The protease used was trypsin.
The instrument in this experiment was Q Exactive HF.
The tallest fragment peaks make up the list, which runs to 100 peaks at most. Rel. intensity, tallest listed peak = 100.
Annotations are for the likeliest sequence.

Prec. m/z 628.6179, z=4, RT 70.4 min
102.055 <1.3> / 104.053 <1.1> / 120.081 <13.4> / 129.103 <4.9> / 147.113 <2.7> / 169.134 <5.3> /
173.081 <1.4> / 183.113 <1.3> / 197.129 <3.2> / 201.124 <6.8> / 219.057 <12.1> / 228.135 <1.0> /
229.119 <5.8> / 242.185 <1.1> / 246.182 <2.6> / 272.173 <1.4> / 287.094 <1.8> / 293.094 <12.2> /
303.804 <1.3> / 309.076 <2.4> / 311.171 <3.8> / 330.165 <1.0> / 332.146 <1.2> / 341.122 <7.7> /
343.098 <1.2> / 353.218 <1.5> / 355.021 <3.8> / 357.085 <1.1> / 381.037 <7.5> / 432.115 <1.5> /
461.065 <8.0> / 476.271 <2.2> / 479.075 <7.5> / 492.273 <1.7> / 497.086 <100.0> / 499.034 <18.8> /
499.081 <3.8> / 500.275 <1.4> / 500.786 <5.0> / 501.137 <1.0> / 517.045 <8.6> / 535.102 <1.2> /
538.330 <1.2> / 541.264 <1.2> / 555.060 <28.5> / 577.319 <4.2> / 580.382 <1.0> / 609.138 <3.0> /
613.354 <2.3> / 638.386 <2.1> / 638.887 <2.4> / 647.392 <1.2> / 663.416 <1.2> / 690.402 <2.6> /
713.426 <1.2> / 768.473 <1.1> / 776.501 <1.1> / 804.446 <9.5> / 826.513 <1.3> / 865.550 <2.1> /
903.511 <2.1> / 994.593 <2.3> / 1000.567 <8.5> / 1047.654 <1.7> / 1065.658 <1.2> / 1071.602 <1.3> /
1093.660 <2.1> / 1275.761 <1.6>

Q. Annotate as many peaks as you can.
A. 147.113: y1 +K | 246.182: y2 +V | 476.271: y4 +TE | 577.319: y5 +T | 690.402: y6 +L | 804.446: y7 +N | 903.511: y8 +V | 1000.567: y9 +P | 500.786: y9++ | 1071.602: y10 +A | 229.119: b2 +VE | 330.165: b3 +T | 500.275: b5 +GI | 613.354: b6 +L | 994.593: b10 | 1093.660: b11 +V | 647.392: b13++ +VT | 129.103: y1-H2O | 492.273: y9-NH3++ | 538.330: b11-H2O++ | 1275.761: b13-H2O | 638.386: b13-H2O++ | 201.124: a2 | 311.171: internal PVN | 332.146: internal TTE | 353.218: internal PGVV | 102.055: Imm-E | 120.081: Imm-F | 638.887: b13-H2O++ iso1

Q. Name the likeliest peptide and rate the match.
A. VETGILKPGVVVTFAPVNLTTEVK
Chance of being right: 99%

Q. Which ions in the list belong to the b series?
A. b2, b3, b5, b6, b10, b11 and b13.

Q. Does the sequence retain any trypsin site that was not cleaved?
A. Missed sites: 0.